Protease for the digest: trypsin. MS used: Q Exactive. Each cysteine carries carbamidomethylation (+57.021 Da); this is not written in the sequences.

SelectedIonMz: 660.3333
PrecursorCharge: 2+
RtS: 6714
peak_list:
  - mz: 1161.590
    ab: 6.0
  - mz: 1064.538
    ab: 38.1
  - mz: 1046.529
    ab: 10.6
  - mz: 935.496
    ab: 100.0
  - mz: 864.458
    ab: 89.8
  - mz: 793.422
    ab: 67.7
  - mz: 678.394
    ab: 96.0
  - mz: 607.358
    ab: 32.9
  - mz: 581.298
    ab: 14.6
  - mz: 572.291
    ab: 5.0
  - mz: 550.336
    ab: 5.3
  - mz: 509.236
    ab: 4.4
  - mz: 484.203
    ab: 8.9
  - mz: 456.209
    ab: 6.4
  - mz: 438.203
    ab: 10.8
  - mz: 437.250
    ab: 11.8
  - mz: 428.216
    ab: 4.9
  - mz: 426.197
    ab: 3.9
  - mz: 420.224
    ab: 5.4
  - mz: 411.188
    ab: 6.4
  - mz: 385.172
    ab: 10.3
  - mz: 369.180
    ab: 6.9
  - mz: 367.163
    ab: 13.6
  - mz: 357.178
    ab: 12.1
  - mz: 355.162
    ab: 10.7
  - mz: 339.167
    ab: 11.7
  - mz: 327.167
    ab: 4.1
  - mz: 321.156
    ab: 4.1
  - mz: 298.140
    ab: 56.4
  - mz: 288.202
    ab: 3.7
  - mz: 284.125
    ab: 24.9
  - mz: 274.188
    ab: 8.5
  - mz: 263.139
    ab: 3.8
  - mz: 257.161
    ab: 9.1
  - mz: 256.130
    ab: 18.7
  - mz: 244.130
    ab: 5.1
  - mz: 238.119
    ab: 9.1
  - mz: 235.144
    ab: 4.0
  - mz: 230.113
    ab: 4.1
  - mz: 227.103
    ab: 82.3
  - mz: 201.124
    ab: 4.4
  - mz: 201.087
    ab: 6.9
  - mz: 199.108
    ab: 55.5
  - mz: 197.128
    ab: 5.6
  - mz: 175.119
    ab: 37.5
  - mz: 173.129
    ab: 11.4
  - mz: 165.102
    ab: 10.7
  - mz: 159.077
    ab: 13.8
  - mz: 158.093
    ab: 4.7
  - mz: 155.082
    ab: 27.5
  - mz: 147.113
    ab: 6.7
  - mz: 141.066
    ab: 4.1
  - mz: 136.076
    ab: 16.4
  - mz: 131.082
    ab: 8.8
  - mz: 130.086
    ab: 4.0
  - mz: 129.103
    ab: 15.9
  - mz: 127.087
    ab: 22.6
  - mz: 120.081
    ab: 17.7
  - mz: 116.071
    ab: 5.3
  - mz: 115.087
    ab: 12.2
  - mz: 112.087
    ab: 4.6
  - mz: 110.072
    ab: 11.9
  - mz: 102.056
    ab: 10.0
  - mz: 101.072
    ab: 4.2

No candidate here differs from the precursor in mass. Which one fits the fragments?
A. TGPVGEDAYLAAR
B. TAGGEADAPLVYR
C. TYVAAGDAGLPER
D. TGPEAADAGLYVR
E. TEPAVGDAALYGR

Final answer: D, TGPEAADAGLYVR. Ion matches (b and y): 6 for A, 4 for B, 1 for C, 16 for D and 1 for E.

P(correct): 99%
Fragment ions: 175.12 -> y1, 274.19 -> y2, 437.25 -> y3, 550.34 -> y4, 607.36 -> y5, 678.39 -> y6, 793.42 -> y7, 864.46 -> y8, 935.50 -> y9, 1064.54 -> y10, 1161.59 -> y11, 581.30 -> y11^2, 159.08 -> b2, 256.13 -> b3, 385.17 -> b4, 456.21 -> b5, 158.09 -> y1-NH3, 257.16 -> y2-NH3, 420.22 -> y3-NH3, 1046.53 -> y10-H2O, 572.29 -> y11-H2O^2, 141.07 -> b2-H2O, 238.12 -> b3-H2O, 367.16 -> b4-H2O, 438.20 -> b5-H2O, 509.24 -> b6-H2O, 131.08 -> a2, 357.18 -> a4, 428.22 -> a5, 127.09 -> int(GP-CO), 155.08 -> int(GP), 199.11 -> int(PE-CO), 201.09 -> int(EA), 227.10 -> int(PE), 235.14 -> int(YV-CO), 263.14 -> int(YV), 284.13 -> int(GPE), 298.14 -> int(PEA), 355.16 -> int(GPEA), 369.18 -> int(PEAA), 484.20 -> int(PEAAD), 102.06 -> imm. E, 112.09 -> imm. R-NH3, 136.08 -> imm. Y